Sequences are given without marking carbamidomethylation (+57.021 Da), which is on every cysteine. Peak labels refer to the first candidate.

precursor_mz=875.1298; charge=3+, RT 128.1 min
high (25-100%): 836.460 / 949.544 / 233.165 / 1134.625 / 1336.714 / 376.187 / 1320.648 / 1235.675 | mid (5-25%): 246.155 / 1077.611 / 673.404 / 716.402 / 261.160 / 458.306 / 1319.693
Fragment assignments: {"y2": 246.155, "y4": 458.306, "y6": 673.404, "y7": 836.460, "y8": 949.544, "y9": 1077.611, "y10": 1134.625, "y11": 1235.675, "y12": 1336.714, "b2": 261.160, "b3": 376.187, "b6": 716.402, "y12-NH3": 1319.693, "a2": 233.165}
Top candidate: FLDINLSEAANVTTGQIYSQVIAR
Probability: 99%
Mods: none | Mass error: +0.9 ppm | Observed mass: 2622.368 Da | Residues the ladder does not order: F1-L2, I4-L6, S7-V12, S19-Q20, V21-I22, A23-R24

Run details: The sample comes from Microbacterium sp. Recorded for this sample: strain: Viu2A. Proteins were subjected to digestion with trypsin. These spectra were measured on Q Exactive HF.